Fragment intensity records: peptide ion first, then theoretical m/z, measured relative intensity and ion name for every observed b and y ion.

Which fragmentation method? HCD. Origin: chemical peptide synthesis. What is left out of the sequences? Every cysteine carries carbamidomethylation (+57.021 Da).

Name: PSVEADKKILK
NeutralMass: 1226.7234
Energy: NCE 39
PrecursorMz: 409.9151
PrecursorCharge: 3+
MZ: [147.113, 185.092, 260.197, 284.160, 315.239, 373.281, 408.271, 413.203, 472.792, 484.240, 501.376, 599.267, 629.471, 744.498, 815.535, 944.578]
rel: [100, 66, 66, 21, 7, 31, 7, 24, 3, 3, 38, 7, 21, 10, 21, 24]
label: ["y(1)", "b(2)", "y(2)", "b(3)", "y(5)^2", "y(3)", "y(7)^2", "b(4)", "y(8)^2", "b(5)", "y(4)", "b(6)", "y(5)", "y(6)", "y(7)", "y(8)"]

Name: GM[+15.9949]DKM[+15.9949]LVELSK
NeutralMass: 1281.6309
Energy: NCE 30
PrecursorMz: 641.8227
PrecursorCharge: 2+
MZ: [147.113, 205.064, 234.145, 320.091, 347.229, 404.191, 448.186, 468.712, 476.271, 482.281, 525.254, 539.794, 575.340, 595.221, 613.312, 688.424, 708.305, 807.374, 835.459, 936.417, 963.554, 1049.501, 1078.581, 1136.533]
rel: [53, 18, 100, 13, 50, 3, 7, 8, 43, 23, 3, 32, 22, 8, 11, 29, 9, 26, 27, 29, 10, 21, 23, 9]
label: ["y(1)", "b(2)", "y(2)", "b(3)", "y(3)", "b(7)^2", "b(4)", "b(8)^2", "y(4)", "y(8)^2", "b(9)^2", "y(9)^2", "y(5)", "b(5)", "y(10)^2", "y(6)", "b(6)", "b(7)", "y(7)", "b(8)", "y(8)", "b(9)", "y(9)", "b(10)"]

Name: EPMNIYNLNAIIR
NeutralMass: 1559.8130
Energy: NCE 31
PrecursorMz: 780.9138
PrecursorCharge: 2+
MZ: [175.119, 227.103, 288.203, 401.287, 472.186, 472.324, 585.270, 586.367, 699.451, 716.392, 813.494, 976.557, 1089.641, 1203.684, 1334.725]
rel: [8, 4, 8, 5, 3, 7, 4, 15, 16, 6, 45, 100, 21, 16, 10]
label: ["y(1)", "b(2)", "y(2)", "y(3)", "b(4)", "y(4)", "b(5)", "y(5)", "y(6)", "y(12)^2", "y(7)", "y(8)", "y(9)", "y(10)", "y(11)"]

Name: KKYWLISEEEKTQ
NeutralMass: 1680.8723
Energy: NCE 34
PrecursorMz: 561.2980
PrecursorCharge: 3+
MZ: [129.102, 147.076, 248.124, 257.197, 360.216, 376.219, 416.758, 420.261, 425.693, 505.262, 606.340, 634.304, 719.424, 763.347, 832.508, 850.379, 963.463]
rel: [100, 20, 9, 8, 9, 18, 3, 3, 1, 15, 6, 20, 37, 6, 6, 36, 3]
label: ["b(2)^2", "y(1)", "y(2)", "b(2)", "b(5)^2", "y(3)", "b(6)^2", "b(3)", "y(7)^2", "y(4)", "b(4)", "y(5)", "b(5)", "y(6)", "b(6)", "y(7)", "y(8)"]

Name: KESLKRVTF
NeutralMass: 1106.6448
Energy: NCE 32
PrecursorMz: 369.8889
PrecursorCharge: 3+
MZ: [166.086, 258.145, 267.134, 325.703, 345.177, 371.732, 382.245, 421.266, 425.761, 471.790, 490.282, 522.303, 586.356, 650.398, 742.457, 763.482, 850.515]
rel: [100, 6, 26, 9, 5, 6, 12, 2, 31, 4, 29, 51, 4, 64, 2, 19, 7]
label: ["y(1)", "b(2)", "y(2)", "y(5)^2", "b(3)", "b(6)^2", "y(6)^2", "b(7)^2", "y(7)^2", "b(8)^2", "y(8)^2", "y(4)", "b(5)", "y(5)", "b(6)", "y(6)", "y(7)"]

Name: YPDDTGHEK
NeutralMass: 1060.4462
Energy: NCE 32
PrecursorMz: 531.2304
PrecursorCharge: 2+
MZ: [147.113, 261.123, 276.155, 376.150, 449.699, 571.283, 686.310, 786.305, 801.337, 898.390]
rel: [7, 5, 6, 4, 100, 9, 18, 5, 31, 45]
label: ["y(1)", "b(2)", "y(2)", "b(3)", "y(8)^2", "y(5)", "y(6)", "b(7)", "y(7)", "y(8)"]

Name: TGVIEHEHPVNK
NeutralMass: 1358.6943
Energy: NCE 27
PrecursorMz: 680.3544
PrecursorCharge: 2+
MZ: [147.113, 159.076, 258.145, 261.156, 371.229, 430.722, 457.277, 495.244, 500.271, 550.280, 551.786, 594.336, 601.320, 607.302, 629.831, 637.330, 723.378, 766.373, 860.437, 903.432, 989.480, 1099.553, 1102.564]
rel: [8, 8, 50, 59, 12, 8, 100, 10, 9, 18, 58, 26, 17, 31, 11, 10, 17, 30, 36, 95, 52, 33, 20]
label: ["y(1)", "b(2)", "b(3)", "y(2)", "b(4)", "y(7)^2", "y(4)", "y(8)^2", "b(5)", "b(10)^2", "y(9)^2", "y(5)", "y(10)^2", "b(11)^2", "y(11)^2", "b(6)", "y(6)", "b(7)", "y(7)", "b(8)", "y(8)", "b(10)", "y(9)"]

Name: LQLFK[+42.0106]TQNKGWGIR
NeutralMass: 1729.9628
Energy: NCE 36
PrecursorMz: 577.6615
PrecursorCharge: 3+
MZ: [175.119, 242.150, 288.203, 345.224, 355.234, 358.714, 415.735, 479.764, 508.282, 530.288, 531.304, 588.325, 615.341, 688.875, 716.420, 745.417, 830.463, 958.522, 1015.557, 1059.569, 1229.675, 1376.743]
rel: [24, 74, 3, 24, 7, 1, 3, 4, 1, 32, 20, 79, 63, 61, 32, 51, 44, 47, 4, 100, 31, 6]
label: ["y(1)", "b(2)", "y(2)", "y(3)", "b(3)", "y(6)^2", "y(7)^2", "y(8)^2", "b(8)^2", "y(9)^2", "y(4)", "y(5)", "y(10)^2", "y(11)^2", "y(6)", "y(12)^2", "y(7)", "y(8)", "b(8)", "y(9)", "y(10)", "y(11)"]

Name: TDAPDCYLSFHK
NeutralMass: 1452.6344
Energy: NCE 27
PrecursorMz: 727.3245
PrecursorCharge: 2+
MZ: [147.113, 217.082, 284.172, 288.119, 431.240, 477.729, 518.272, 535.242, 583.769, 619.287, 631.356, 676.801, 794.420, 823.293, 954.450, 1069.477, 1166.530, 1237.567, 1307.536]
rel: [7, 43, 9, 17, 6, 2, 14, 2, 100, 63, 6, 5, 7, 2, 11, 13, 43, 8, 2]
label: ["y(1)", "b(2)", "y(2)", "b(3)", "y(3)", "y(7)^2", "y(4)", "y(8)^2", "y(9)^2", "y(10)^2", "y(5)", "y(11)^2", "y(6)", "b(7)", "y(7)", "y(8)", "y(9)", "y(10)", "b(11)"]

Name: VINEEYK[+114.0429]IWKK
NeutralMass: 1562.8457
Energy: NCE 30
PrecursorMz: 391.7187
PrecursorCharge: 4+
MZ: [147.113, 213.160, 275.208, 287.689, 327.203, 408.758, 456.245, 461.287, 490.290, 552.290, 554.811, 574.371, 619.332, 676.354, 816.509, 979.572, 1108.615]
rel: [100, 47, 60, 11, 54, 31, 19, 88, 86, 7, 14, 60, 34, 28, 24, 13, 9]
label: ["y(1)", "b(2)", "y(2)", "y(4)^2", "b(3)", "y(5)^2", "b(4)", "y(3)", "y(6)^2", "b(8)^2", "y(7)^2", "y(4)", "y(8)^2", "y(9)^2", "y(5)", "y(6)", "y(7)"]

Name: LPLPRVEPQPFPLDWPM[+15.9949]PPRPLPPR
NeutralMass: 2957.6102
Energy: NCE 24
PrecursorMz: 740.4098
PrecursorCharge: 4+
MZ: [211.144, 324.228, 515.806, 562.305, 564.332, 587.332, 637.866, 643.678, 680.371, 686.393, 737.885, 742.935, 794.427, 800.448, 805.493, 842.953, 879.137, 916.487, 965.014, 1030.604, 1274.726]
rel: [6, 4, 27, 35, 13, 6, 37, 19, 13, 4, 10, 2, 4, 2, 4, 100, 6, 6, 13, 23, 8]
label: ["b(2)", "b(3)", "b(9)^2", "y(14)^3", "b(10)^2", "y(10)^2", "b(11)^2", "y(16)^3", "y(11)^2", "b(12)^2", "y(12)^2", "b(13)^2", "y(13)^2", "b(14)^2", "b(7)", "y(14)^2", "y(22)^3", "y(15)^2", "y(16)^2", "b(9)", "b(11)"]

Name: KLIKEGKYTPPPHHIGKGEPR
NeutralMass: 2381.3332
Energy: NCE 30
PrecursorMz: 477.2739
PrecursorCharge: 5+
MZ: [136.589, 175.119, 242.186, 272.172, 293.669, 298.503, 322.180, 354.550, 355.270, 376.540, 378.722, 386.901, 399.266, 401.214, 408.891, 419.252, 441.242, 447.251, 458.236, 474.925, 480.797, 483.365, 515.781, 531.321, 542.975, 564.307, 579.848, 586.331, 599.677, 612.408, 612.833, 628.374, 633.999, 643.352, 661.360, 669.429, 676.697, 676.900, 711.884, 714.392, 745.430, 756.436, 793.415, 797.524, 893.495, 1030.554, 1127.607]
rel: [2, 6, 10, 100, 3, 20, 8, 2, 6, 2, 15, 18, 6, 3, 19, 7, 66, 52, 33, 5, 7, 2, 43, 17, 2, 100, 9, 4, 4, 3, 76, 4, 7, 36, 57, 9, 21, 4, 4, 4, 6, 15, 3, 2, 13, 2, 3]
label: ["y(2)^2", "y(1)", "b(2)", "y(2)", "y(5)^2", "y(8)^3", "y(6)^2", "b(9)^3", "b(3)", "y(10)^3", "y(7)^2", "b(10)^3", "b(7)^2", "y(3)", "y(11)^3", "b(11)^3", "y(12)^3", "y(8)^2", "y(4)", "y(13)^3", "b(8)^2", "b(4)", "y(9)^2", "b(9)^2", "b(14)^3", "y(10)^2", "b(10)^2", "y(5)", "b(16)^3", "b(5)", "y(11)^2", "b(11)^2", "y(17)^3", "y(6)", "y(12)^2", "b(6)", "y(18)^3", "b(12)^2", "y(13)^2", "y(19)^3", "b(13)^2", "y(7)", "y(14)^2", "b(7)", "y(8)", "y(9)", "y(10)"]

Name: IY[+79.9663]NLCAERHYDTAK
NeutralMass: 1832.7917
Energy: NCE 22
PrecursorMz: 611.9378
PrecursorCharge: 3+
MZ: [147.113, 218.150, 319.198, 357.121, 445.728, 471.164, 510.249, 545.767, 550.733, 584.248, 619.263, 625.783, 682.325, 700.794, 734.347, 739.346, 758.308, 808.832, 844.350, 860.861]
rel: [18, 4, 34, 39, 12, 19, 6, 20, 6, 11, 5, 53, 28, 4, 4, 100, 68, 9, 18, 91]
label: ["y(1)", "y(2)", "y(3)", "b(2)", "y(7)^2", "b(3)", "y(8)^2", "y(9)^2", "b(8)^2", "b(4)", "b(9)^2", "y(10)^2", "y(11)^2", "b(10)^2", "y(6)", "y(12)^2", "b(11)^2", "b(12)^2", "b(13)^2", "y(13)^2"]